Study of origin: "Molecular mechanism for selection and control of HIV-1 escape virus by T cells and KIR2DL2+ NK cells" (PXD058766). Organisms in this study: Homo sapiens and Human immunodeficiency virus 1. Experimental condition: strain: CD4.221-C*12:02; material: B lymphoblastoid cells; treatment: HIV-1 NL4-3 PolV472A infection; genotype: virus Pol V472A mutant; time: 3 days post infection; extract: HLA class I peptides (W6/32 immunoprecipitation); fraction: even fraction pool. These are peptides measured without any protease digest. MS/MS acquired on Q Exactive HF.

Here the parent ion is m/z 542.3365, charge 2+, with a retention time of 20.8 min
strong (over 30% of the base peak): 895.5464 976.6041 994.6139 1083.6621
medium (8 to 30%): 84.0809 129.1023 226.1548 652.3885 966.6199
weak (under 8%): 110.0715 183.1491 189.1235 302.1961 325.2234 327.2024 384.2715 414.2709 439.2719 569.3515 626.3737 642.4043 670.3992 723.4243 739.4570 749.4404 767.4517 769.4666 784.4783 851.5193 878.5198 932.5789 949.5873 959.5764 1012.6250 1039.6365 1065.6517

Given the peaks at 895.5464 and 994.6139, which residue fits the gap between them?
A difference of 99.0675 is observed; it matches valine (V), residue mass 99.0684.

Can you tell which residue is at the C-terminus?
A, alanine.

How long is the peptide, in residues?
The peptide has 10 residues.

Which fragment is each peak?
189.1235	y2
414.2709	y4
384.2715	b3
569.3515	b5
670.3992	b6
767.4517	b7
895.5464	b8
994.6139	b9
652.3885	b6-H2O
749.4404	b7-H2O
878.5198	b8-NH3
439.2719	b8-H2O²⁺
976.6041	b9-H2O
642.4043	a6
739.4570	a7
966.6199	a9
1083.6621	prec
226.1548	internal PK
325.2234	internal PKV
327.2024	internal TPK
84.0809	imm(K-NH3)

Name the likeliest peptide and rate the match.
  KVRGQTPKVA: 99%

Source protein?
Ubiquitin-like FUBI-ribosomal protein eS30 fusion protein (FAU, P62861, Homo sapiens), residues 85 to 94.

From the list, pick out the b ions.
b3, b5, b6, b7, b8 and b9.